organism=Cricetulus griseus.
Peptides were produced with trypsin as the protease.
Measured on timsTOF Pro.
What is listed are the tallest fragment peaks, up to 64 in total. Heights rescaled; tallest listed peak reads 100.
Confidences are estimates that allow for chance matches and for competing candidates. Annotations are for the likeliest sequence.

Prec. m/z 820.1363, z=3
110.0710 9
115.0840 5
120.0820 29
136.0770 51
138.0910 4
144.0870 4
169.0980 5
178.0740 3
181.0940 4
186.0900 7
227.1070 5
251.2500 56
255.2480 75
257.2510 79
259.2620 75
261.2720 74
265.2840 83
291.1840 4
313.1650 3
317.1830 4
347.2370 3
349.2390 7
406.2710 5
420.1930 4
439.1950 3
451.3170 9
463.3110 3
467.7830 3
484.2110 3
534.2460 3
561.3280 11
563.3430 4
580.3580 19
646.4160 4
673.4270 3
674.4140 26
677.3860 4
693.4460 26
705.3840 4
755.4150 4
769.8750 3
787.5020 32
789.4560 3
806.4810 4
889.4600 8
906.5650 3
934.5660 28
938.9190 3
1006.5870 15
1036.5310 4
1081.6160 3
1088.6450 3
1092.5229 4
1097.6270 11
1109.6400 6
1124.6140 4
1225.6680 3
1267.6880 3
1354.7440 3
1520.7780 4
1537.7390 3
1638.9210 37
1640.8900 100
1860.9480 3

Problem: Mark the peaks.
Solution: 451.3170 -> y1 +K[+304.2071]; 580.3580 -> y2 +E; 693.4460 -> y3 +L; 1006.5870 -> y6 +GQQ; 561.3280 -> b2 +[+304.2071]-QQ; 674.4140 -> b3 +I; 787.5020 -> b4 +L; 934.5660 -> b5 +F; 1097.6270 -> b6 +Y; 1225.6680 -> b7 +Q; 563.3430 -> y2-NH3; 1088.6450 -> y7-NH3; 646.4160 -> a3; 906.5650 -> a5; 439.1950 -> FYQ internal; 120.0820 -> F immonium; 136.0770 -> Y immonium

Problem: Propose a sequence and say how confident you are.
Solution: [+304.2071]-QQILFYQQVGQQLEK[+304.2071], near certain